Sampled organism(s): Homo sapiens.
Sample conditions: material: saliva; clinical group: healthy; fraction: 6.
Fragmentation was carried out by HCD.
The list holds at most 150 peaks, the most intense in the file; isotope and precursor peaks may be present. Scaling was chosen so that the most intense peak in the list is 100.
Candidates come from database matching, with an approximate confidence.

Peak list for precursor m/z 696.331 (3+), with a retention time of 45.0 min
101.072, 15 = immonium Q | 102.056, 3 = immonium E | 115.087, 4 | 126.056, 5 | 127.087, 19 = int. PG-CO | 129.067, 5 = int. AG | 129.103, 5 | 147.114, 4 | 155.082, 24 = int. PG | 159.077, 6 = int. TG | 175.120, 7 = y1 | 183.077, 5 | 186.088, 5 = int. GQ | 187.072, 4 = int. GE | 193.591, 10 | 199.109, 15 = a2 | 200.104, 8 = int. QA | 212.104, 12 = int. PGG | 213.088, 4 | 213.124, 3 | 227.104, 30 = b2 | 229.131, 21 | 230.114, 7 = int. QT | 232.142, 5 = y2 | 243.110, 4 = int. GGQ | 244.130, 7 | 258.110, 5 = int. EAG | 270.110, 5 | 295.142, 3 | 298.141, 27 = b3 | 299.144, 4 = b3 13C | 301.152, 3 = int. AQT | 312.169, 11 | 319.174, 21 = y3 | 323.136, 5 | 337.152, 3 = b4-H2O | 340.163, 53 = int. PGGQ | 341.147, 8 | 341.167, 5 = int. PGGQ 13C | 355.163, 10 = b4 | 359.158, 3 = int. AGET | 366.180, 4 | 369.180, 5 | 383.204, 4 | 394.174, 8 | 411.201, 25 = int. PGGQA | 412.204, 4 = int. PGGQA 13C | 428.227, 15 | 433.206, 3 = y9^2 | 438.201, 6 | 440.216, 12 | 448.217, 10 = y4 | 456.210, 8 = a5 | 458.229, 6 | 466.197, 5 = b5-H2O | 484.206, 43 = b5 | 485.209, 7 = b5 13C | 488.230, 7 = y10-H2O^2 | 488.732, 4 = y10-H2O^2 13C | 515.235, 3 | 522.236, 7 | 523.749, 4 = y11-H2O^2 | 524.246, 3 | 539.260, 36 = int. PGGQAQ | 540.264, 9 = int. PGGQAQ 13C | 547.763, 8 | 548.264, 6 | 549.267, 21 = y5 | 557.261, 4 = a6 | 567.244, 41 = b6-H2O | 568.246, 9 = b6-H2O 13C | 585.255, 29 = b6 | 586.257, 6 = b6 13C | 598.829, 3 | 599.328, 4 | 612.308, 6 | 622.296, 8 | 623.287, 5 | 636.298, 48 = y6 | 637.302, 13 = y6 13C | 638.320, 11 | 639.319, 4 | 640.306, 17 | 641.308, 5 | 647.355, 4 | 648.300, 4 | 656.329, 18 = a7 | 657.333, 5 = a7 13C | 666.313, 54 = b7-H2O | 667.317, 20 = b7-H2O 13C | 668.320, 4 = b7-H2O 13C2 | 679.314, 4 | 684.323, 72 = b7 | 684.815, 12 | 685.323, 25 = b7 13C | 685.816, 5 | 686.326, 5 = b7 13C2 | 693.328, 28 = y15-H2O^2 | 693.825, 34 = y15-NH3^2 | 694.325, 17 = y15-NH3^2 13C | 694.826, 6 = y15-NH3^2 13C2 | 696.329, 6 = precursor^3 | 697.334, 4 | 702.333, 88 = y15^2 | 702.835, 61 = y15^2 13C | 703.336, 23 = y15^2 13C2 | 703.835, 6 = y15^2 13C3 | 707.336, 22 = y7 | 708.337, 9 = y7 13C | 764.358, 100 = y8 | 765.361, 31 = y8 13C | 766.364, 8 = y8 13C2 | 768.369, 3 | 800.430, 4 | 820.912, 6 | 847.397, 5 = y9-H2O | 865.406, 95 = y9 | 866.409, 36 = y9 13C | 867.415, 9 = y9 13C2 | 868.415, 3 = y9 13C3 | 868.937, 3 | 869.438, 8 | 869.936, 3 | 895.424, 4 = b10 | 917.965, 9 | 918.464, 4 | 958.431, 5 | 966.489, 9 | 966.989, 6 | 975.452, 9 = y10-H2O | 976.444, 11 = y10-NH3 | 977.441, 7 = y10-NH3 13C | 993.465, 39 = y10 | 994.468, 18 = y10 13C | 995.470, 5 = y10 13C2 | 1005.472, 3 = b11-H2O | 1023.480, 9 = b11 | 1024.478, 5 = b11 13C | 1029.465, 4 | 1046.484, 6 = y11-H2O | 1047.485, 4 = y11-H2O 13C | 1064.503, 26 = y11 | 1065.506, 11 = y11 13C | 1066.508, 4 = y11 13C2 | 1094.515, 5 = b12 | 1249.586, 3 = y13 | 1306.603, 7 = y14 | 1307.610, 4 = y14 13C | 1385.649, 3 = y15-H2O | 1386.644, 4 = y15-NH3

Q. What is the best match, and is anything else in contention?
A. PEAGETVPGGQAQTGASTESGR
Estimated confidence: 0.99
Could also be: nothing close

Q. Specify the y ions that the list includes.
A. y1, y2, y3, y4, y5, y6, y7, y8, y9, y10, y11, y13, y14 and y15.

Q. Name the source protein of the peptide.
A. Cornulin (CRNN, Q9UBG3), residues 393 to 414.